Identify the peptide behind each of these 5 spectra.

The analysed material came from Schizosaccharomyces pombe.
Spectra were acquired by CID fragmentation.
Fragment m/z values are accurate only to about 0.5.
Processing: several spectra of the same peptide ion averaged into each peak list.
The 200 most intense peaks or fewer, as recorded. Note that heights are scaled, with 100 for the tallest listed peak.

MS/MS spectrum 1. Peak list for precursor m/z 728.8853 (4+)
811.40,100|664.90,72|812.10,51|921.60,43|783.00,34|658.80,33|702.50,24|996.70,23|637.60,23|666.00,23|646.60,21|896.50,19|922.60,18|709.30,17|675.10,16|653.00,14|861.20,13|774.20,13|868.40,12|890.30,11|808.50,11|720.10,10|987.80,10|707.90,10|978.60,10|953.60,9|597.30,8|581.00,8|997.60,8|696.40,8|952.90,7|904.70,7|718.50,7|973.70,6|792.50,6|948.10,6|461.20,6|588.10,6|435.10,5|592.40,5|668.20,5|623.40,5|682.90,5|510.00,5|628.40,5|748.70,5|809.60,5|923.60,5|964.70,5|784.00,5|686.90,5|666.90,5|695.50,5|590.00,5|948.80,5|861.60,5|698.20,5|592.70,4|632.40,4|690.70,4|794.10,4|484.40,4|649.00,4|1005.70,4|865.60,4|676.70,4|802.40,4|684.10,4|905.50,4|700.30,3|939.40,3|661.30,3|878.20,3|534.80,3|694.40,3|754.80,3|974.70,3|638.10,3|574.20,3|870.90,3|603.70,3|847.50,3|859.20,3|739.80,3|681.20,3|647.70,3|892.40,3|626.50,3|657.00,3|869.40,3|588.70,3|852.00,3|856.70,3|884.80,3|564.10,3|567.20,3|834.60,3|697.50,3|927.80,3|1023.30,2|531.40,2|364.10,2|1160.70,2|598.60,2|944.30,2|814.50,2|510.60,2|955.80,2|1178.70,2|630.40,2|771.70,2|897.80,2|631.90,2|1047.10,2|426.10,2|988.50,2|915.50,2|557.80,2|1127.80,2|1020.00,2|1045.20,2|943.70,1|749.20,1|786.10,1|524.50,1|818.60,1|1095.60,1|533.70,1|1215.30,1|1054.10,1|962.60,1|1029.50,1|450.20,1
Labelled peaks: 868.40 = y(8) | 709.30 = y(13)++ | 783.00 = y(14)++ | 811.40 = y(15)++ | 861.20 = y(16)++ | 996.70 = y(19)++ | 664.90 = y(19)+++ | 702.50 = y(20)+++ | 808.50 = b(7) | 921.60 = b(8) | 646.60 = b(12)++ | 675.10 = b(13)++ | 658.80 = y(19)-H2O+++ | 597.30 = b(11)++ or y(17)-H2O+++ | 809.60 = b(7) M+1 | 869.40 = y(8) M+1 | 922.60 = b(8) M+1
ID: ILIAHLFLPSSVGFSFDTVPHDEVGSK
Est. probability: 0.99

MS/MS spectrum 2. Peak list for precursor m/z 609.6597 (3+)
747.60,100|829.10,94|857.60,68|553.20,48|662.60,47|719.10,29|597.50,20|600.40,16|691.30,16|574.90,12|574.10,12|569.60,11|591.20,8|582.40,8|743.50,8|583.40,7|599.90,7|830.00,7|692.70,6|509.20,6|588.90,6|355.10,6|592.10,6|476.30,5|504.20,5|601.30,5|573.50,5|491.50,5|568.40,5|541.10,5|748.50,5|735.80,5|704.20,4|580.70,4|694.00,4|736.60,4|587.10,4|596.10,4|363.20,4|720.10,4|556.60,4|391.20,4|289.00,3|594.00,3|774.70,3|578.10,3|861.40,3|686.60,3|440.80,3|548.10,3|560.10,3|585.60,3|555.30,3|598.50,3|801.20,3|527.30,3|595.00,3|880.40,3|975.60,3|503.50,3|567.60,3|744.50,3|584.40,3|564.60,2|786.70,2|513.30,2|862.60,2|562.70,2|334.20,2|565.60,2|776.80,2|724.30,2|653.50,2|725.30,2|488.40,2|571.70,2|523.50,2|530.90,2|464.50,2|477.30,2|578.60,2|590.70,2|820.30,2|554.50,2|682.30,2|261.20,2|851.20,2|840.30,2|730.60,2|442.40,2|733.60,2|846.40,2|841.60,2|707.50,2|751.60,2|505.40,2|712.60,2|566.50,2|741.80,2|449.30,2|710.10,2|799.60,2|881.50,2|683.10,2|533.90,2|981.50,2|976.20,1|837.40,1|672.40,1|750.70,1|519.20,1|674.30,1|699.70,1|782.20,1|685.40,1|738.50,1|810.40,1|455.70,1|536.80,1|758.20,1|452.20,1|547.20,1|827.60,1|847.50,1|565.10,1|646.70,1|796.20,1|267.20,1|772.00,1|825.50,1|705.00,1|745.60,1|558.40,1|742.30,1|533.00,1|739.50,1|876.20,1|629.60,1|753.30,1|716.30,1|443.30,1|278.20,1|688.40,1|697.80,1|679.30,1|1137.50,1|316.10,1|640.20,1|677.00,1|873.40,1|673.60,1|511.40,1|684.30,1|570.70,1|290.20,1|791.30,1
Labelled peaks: 476.30 = y(4) | 743.50 = y(7) | 880.40 = y(8) | 569.60 = y(11)++ | 662.60 = y(13)++ | 719.10 = y(14)++ | 747.60 = y(15)++ | 829.10 = y(16)++ | 553.20 = y(16)+++ | 857.60 = y(17)++ | 334.20 = b(3) | 391.20 = b(4) | 504.20 = b(5) | 591.20 = a(6) | 477.30 = y(4) M+1 | 505.40 = b(5) M+1 | 744.50 = y(7) M+1 | 881.50 = y(8) M+1
ID: LGYGLDAGVTHGPLISEK
Est. probability: 0.99

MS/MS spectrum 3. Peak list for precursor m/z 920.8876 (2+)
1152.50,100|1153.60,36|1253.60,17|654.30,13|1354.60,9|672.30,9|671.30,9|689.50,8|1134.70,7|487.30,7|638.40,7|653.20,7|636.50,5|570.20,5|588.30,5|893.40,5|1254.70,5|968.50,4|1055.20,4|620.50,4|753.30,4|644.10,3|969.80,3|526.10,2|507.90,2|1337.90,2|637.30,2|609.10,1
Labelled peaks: 638.40 = y(6) | 753.30 = y(7) | 968.50 = y(9) | 1152.50 = y(11) | 1253.60 = y(12) | 1354.60 = y(13) | 487.30 = b(4) | 588.30 = b(5) | 689.50 = b(6) | 620.50 = y(6)-H2O | 1134.70 = y(11)-H2O | 570.20 = b(5)-H2O | 671.30 = b(6)-H2O | 672.30 = b(6)-NH3 | 1153.60 = y(11) M+1 | 1254.70 = y(12) M+1
ID: NDQETTPSTNDSSSETK
Est. probability: 0.90

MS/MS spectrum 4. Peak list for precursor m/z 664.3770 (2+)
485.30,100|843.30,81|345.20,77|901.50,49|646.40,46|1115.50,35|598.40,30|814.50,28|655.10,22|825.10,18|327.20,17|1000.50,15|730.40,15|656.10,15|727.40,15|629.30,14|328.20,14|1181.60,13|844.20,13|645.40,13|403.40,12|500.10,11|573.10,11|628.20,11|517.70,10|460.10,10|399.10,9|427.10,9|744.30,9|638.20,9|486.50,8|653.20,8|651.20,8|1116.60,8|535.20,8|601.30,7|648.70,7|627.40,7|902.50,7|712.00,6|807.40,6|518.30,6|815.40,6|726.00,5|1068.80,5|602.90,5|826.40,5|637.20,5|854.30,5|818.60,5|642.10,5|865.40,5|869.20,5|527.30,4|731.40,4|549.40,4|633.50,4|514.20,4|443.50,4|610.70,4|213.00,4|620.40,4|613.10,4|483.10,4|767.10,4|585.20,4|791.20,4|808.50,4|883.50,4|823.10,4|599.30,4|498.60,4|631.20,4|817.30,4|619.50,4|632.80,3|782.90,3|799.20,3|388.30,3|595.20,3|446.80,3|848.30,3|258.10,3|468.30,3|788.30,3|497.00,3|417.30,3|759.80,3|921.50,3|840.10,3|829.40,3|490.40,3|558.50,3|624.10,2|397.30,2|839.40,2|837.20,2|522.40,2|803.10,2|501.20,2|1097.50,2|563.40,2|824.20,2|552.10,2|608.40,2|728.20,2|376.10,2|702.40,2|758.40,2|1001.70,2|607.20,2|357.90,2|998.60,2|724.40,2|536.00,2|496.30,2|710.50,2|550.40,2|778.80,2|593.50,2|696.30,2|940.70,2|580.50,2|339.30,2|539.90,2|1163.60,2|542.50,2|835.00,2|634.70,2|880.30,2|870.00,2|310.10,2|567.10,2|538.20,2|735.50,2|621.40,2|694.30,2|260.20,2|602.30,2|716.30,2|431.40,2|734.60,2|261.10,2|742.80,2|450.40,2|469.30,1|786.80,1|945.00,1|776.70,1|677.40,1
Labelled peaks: 260.20 = y(2) | 388.30 = y(3) | 485.30 = y(4) | 598.40 = y(5) | 727.40 = y(6) | 814.50 = y(7) | 901.50 = y(8) | 1000.50 = y(9) | 1115.50 = y(10) | 328.20 = b(3) | 427.10 = b(4) | 514.20 = b(5) | 601.30 = b(6) | 730.40 = b(7) | 843.30 = b(8) | 1181.60 = b(11) | 468.30 = y(4)-NH3 | 883.50 = y(8)-H2O | 496.30 = b(5)-H2O | 599.30 = y(5) M+1 | 602.30 = b(6) M+1 | 731.40 = b(7) M+1 | 844.20 = b(8) M+1 | 902.50 = y(8) M+1 | 1116.60 = y(10) M+1
ID: LVDVSSELPQLK
Est. probability: 0.99

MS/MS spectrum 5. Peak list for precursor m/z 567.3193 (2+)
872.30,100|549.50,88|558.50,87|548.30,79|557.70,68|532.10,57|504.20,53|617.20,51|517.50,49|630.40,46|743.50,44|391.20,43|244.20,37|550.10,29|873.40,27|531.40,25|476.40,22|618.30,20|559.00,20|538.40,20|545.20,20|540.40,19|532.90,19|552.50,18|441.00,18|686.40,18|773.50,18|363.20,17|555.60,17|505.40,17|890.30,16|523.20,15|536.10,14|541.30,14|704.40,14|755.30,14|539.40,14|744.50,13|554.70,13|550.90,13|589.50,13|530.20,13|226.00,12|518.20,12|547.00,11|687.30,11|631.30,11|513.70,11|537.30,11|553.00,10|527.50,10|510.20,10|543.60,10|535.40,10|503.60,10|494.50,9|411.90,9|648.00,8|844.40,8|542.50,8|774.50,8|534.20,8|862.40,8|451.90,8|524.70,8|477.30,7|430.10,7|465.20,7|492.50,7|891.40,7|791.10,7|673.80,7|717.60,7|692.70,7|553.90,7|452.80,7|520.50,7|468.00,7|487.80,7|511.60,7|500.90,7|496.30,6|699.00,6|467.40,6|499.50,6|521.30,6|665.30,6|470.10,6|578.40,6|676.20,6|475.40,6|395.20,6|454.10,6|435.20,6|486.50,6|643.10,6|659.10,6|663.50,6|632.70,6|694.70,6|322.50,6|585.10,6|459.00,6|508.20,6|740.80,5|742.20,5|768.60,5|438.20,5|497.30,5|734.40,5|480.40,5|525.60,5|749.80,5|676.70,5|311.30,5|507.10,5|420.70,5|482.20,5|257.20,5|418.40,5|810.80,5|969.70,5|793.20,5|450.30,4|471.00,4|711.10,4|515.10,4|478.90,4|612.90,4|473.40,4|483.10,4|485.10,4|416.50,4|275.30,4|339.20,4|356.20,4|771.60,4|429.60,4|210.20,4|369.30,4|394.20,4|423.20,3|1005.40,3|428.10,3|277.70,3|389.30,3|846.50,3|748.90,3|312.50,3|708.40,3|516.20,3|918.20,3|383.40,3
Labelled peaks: 244.20 = y(2) | 517.50 = y(5) | 630.40 = y(6) | 743.50 = y(7) | 441.00 = y(8)++ | 476.40 = y(9)++ | 391.20 = b(4) | 504.20 = b(5) | 704.40 = b(7) | 686.40 = b(7)-H2O | 773.50 = b(8)-H2O | 363.20 = a(4) | 558.50 = precursor-H2O++ | 505.40 = b(5) M+1 | 631.30 = y(6) M+1 | 744.50 = y(7) M+1
ID: Q(pyro)AAHLISSVPK
Est. probability: 0.99